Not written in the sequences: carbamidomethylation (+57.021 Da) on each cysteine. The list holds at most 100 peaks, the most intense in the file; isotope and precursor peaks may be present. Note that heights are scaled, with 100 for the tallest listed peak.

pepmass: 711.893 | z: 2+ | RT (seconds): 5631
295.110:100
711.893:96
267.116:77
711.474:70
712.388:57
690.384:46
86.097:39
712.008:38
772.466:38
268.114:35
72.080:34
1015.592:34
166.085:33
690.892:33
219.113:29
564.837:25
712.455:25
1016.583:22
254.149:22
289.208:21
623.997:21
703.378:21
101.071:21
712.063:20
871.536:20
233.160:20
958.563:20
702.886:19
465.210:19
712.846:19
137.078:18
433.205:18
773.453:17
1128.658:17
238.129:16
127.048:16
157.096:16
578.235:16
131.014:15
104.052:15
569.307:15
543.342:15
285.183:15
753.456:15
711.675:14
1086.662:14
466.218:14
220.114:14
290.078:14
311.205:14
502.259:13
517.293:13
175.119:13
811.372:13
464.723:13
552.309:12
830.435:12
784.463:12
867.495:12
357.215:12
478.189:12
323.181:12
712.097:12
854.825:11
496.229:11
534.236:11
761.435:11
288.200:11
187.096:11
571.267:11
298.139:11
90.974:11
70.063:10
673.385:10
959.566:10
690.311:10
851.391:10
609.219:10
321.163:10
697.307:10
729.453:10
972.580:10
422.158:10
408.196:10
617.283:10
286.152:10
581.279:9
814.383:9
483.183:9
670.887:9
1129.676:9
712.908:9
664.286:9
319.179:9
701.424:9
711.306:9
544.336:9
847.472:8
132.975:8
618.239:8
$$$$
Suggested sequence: YMLGSVAEK(+43.01)LLR
Match probability: 0.85
Formula: C63H107N17O18S
Share of listed intensity explained: 34%
Bond coverage: 9 of 11
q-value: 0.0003
Source protein: Universal stress protein (uspA, I3R6M7)
Species: Haloferax mediterranei
Order not shown by the fragments: Y1-M2, K9-L10
Assigned peaks: V immonium = 72.080, L/I immonium = 86.097, M immonium = 104.052, y(1) = 175.119, a(2) = 267.116, y(2) = 288.200, b(2) = 295.110, b(3) = 408.196, b(4) = 465.210, b(5)-18 = 534.236, y(10)^2+ = 564.837, y(5) = 701.424, prec-18^2+ = 702.886, prec-17^2+ = 703.378, prec^2+ = 711.893, y(6) = 772.466, b(8) = 851.391, y(7) = 871.536, y(8) = 958.563, y(8) iso1 = 959.566, y(9) = 1015.592, y(10) = 1128.658

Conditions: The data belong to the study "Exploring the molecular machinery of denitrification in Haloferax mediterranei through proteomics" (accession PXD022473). Material from Haloferax mediterranei ATCC 33500 was analysed. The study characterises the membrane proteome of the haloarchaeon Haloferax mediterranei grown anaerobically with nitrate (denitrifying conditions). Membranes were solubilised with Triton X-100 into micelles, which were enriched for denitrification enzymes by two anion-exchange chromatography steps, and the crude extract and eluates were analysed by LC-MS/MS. Conditions of this sample: strain: R-4 (ATCC 33500); material: membrane fraction (detergent micelles); genotype: wild type; treatment: anaerobic with 50 mM nitrate (denitrifying); time: 6 days anaerobic incubation; medium: 20% salt water with 0.5% yeast extract; extract: Triton X-100 solubilised membrane proteins; method: reversed-phase peptide LC, positive ESI QTOF, Auto MS/MS. Cleaved with trypsin. Acquired with CID fragmentation.